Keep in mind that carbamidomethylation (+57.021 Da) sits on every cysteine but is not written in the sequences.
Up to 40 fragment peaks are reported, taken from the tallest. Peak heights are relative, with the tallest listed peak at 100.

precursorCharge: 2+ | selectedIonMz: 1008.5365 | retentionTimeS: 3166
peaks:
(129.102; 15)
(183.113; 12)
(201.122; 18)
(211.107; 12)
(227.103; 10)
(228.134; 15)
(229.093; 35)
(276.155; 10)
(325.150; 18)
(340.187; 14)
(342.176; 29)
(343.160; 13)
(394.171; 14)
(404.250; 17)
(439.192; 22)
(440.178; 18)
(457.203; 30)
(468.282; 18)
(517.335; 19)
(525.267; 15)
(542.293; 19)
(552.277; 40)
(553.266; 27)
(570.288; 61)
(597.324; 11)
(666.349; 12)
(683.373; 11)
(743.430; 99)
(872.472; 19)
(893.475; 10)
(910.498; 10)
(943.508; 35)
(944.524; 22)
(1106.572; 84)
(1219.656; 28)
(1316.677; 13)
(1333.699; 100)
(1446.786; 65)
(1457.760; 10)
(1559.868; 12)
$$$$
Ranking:
1. EVNNLINIYAEPELKEK | near certain
Calculated mass: 2015.0575 Da
Precursor mass error: +0.5 ppm
Bond coverage: 12 of 16
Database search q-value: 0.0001
Assigned peaks: {"y(2)": 276.16, "y(3)": 404.25, "y(4)": 517.34, "y(6)": 743.43, "y(7)": 872.47, "y(8)": 943.51, "y(9)": 1106.57, "y(10)": 1219.66, "y(11)": 1333.70, "y(12)": 1446.79, "y(13)": 1559.87, "b(3)": 343.16, "b(4)": 457.20, "b(5)": 570.29, "b(6)": 683.37, "b(8)": 910.50, "y(1)-H2O": 129.10, "y(11)-NH3": 1316.68, "b(2)-H2O": 211.11, "b(3)-H2O": 325.15, "b(4)-H2O": 439.19, "b(4)-NH3": 440.18, "b(5)-H2O": 552.28, "b(5)-NH3": 553.27, "b(6)-NH3": 666.35, "b(8)-NH3": 893.48, "a(2)": 201.12, "a(5)": 542.29, "int EP": 227.10, "int NL": 228.13, "int NN": 229.09, "int PEL": 340.19, "int NNL": 342.18, "int PELK": 468.28, "int PELKE": 597.32}

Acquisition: Sample conditions: organism: Metallosphaera javensis; material: whole cells; treatment: none (host monoculture). Proteins were digested with trypsin. MS instrument: Orbitrap Exploris 480 | fragmentation: HCD.